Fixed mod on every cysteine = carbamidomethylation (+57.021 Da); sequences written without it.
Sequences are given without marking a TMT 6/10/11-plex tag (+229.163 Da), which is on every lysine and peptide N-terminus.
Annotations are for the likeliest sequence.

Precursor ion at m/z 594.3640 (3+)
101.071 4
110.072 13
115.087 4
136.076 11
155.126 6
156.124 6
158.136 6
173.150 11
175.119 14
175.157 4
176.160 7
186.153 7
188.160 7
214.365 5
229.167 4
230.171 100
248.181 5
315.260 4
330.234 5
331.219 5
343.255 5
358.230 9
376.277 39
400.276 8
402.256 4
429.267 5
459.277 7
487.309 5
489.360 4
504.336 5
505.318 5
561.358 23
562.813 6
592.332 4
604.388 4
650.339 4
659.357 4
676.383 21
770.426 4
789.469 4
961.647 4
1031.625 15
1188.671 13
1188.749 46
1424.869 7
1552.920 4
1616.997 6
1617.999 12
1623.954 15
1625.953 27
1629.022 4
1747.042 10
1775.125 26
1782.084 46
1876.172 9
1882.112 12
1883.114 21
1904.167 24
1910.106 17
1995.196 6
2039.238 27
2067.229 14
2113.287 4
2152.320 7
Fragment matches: y1 = 376.277; y2 = 505.318; y3 = 604.388; y4 = 961.647; b1 = 358.230; b2 = 429.267; b3 = 592.332; y2-H2O = 487.309; a1 = 330.234; Imm-Q = 101.071; Imm-Y = 136.076; intact tag = 230.171
Matches:
1. QAYVEKVEK, fairly confident
Modified residues: only the fixed ones
Chemical formula: C73[13C]12H140N15[15N]3O22
Calculated monoisotopic mass: 1780.0703 Da
Error: -0.1 ppm
Cleavages seen: 7 of 8
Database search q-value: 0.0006
Source protein: Angiomotin-like protein 1 (AMOTL1, Q8IY63)
Residues: 603-611
Organism: Homo sapiens
Observed mass: 1780.070 Da
Residues the ladder does not order: V4-E5

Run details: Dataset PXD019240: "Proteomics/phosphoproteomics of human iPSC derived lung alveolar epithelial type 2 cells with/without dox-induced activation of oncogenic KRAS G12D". The specimen is from Homo sapiens. Recorded for this sample: strain: iPSC line with NKX2-1 GFP and SFTPC tdTomato reporters; material: iPSC-derived alveolar epithelial type 2 cells; genotype: doxycycline-inducible KRAS G12D in AAVS1; extract: whole proteome; tmt mix: doxycycline vs vehicle. Enzyme used for proteolysis: trypsin. Recorded on Q Exactive HF-X. Note that fragments of known charge are reported as if singly charged.